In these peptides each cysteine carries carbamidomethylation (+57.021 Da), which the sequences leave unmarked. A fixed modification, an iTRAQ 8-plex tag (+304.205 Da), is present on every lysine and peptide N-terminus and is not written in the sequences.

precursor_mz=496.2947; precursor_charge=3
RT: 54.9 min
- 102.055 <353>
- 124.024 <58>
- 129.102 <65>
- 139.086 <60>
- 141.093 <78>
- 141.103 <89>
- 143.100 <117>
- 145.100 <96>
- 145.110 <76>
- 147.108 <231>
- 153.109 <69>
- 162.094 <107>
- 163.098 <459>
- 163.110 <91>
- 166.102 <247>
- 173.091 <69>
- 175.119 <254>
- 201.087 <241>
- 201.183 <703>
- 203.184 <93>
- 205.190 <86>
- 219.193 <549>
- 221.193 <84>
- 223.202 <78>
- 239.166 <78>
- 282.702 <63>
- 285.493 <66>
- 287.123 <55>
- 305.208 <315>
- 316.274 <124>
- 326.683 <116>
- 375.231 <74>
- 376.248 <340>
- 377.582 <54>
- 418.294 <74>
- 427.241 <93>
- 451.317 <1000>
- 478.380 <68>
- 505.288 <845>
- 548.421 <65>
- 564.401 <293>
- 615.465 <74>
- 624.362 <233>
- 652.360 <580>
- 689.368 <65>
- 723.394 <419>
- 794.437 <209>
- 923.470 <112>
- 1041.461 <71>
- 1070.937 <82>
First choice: AEFAAEIK [99%]
Mods: only the fixed ones; Elemental formula: C54[13C]14H111N15[15N]2O19; Precursor mass error: -2.0 ppm; Backbone bonds with an ion: 7 of 7; From protein: Ribulose bisphosphate carboxylase large chain (cbbL, B0JVL8)
Assignments:
- 102.055 <353> Imm-E
- 124.024 <58> ?
- 129.102 <65> ?
- 139.086 <60> ?
- 141.093 <78> ?
- 141.103 <89> ?
- 143.100 <117> ?
- 145.100 <96> ?
- 145.110 <76> ?
- 147.108 <231> ?
- 153.109 <69> ?
- 162.094 <107> ?
- 163.098 <459> ?
- 163.110 <91> ?
- 166.102 <247> ?
- 173.091 <69> internal AE-CO
- 175.119 <254> ?
- 201.087 <241> internal AE
- 201.183 <703> ?
- 203.184 <93> ?
- 205.190 <86> ?
- 219.193 <549> ?
- 221.193 <84> ?
- 223.202 <78> ?
- 239.166 <78> ?
- 282.702 <63> y2++
- 285.493 <66> ?
- 287.123 <55> ?
- 305.208 <315> tag ion
- 316.274 <124> ?
- 326.683 <116> ?
- 375.231 <74> ?
- 376.248 <340> b1+
- 377.582 <54> ?
- 418.294 <74> ?
- 427.241 <93> ?
- 451.317 <1000> y1+
- 478.380 <68> ?
- 505.288 <845> b2+
- 548.421 <65> ?
- 564.401 <293> y2+
- 615.465 <74> ?
- 624.362 <233> a3+
- 652.360 <580> b3+
- 689.368 <65> ?
- 723.394 <419> b4+
- 794.437 <209> b5+
- 923.470 <112> b6+
- 1041.461 <71> ?
- 1070.937 <82> ?

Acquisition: The sample was prepared from Microcystis aeruginosa. The sample: strain: FACHB-905; material: cells; medium: BG-11 with varied phosphorus; time: 7 days; mixed conditions: phosphorus 5.4 mg/L (2 replicates), 0.054 mg/L (3 replicates), 0 mg/L (3 replicates); fraction: SCX fraction 7. Enzyme used for proteolysis: trypsin. Tandem mass spectra were obtained on Q Exactive HF by means of HCD fragmentation.